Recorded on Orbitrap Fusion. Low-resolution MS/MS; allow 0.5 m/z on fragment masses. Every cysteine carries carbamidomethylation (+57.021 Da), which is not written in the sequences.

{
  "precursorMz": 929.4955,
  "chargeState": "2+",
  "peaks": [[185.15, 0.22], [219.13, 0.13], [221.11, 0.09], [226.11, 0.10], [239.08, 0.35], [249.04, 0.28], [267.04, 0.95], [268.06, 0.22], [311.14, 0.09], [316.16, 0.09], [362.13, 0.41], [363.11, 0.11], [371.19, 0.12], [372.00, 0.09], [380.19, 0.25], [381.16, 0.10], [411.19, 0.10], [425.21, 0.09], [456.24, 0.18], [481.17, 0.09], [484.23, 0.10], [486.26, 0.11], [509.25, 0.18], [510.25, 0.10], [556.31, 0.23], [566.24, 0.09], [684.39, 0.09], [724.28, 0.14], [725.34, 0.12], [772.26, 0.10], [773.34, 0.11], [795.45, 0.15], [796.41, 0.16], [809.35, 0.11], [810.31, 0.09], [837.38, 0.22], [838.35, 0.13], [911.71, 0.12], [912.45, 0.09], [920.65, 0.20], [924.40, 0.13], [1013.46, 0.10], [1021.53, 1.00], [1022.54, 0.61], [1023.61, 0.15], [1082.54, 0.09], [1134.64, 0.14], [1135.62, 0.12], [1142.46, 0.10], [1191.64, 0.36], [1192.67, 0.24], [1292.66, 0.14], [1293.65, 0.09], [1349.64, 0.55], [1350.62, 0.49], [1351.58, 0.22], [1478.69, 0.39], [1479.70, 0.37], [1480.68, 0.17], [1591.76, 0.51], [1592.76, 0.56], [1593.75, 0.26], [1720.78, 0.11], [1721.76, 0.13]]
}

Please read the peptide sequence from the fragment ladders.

The neutral mass of the precursor (m/z 929.4955, 2+) is 1856.976 Da.

The y ions, taken from the C-terminus, build up from water plus a proton (19.018):
y 185.15: +166.13 = a stretch that the mass alone does not identify
y 371.19: +186.04 = W
y 484.23: +113.04 = L/I
y 796.41: +312.18 = tentatively R + R
y 924.40: +127.99 = K/Q
y 1021.53: +97.13 = P
y 1134.64: +113.11 = L/I
y 1191.64: +57.00 = G
y 1292.66: +101.02 = T
y 1349.64: +56.98 = G
y 1478.69: +129.05 = E
y 1591.76: +113.07 = L/I
y 1720.78: +129.02 = E
Step from the last y ion to MH+: 137.20 = H

b series (read from the N-terminus; start 1.007, a proton):
b2 267.04: +266.03 = a mass that would fit E + H
b3 380.19: +113.15 = L/I
b4 509.25: +129.06 = E
b5 566.24: +56.99 = G
b7 724.28: +158.04 = a mass that would fit A + S, or G + T
b8 837.38: +113.10 = L/I

That gives HELEGTGLP(K/Q)[gap 312.18]LW[gap 166.13]; these steps do not settle the rest. L = Leu or Ile.

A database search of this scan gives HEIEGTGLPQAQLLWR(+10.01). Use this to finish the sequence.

312.18 = AQL (calculated 312.180)
166.13 = R(+10.01) (calculated 166.109)
Calculated mass 1856.977 Da; observed 1856.976 Da.

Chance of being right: 0.99
Ions assigned:
185.15  y1
371.19  y2
484.23  y3
796.41  y6
924.40  y7
1021.53  y8
1134.64  y9
1191.64  y10
1292.66  y11
1349.64  y12
1478.69  y13
1591.76  y14
1720.78  y15
267.04  b2
380.19  b3
509.25  b4
566.24  b5
724.28  b7
837.38  b8
249.04  b2-H2O
362.13  b3-H2O
239.08  a2
481.17  a4
809.35  a8
920.65  prec-H2O++
363.11  b3-H2O 13C
838.35  b8 13C
1022.54  y8 13C
1135.62  y9 13C
1192.67  y10 13C
1293.65  y11 13C
1350.62  y12 13C
1479.70  y13 13C
1592.76  y14 13C
1721.76  y15 13C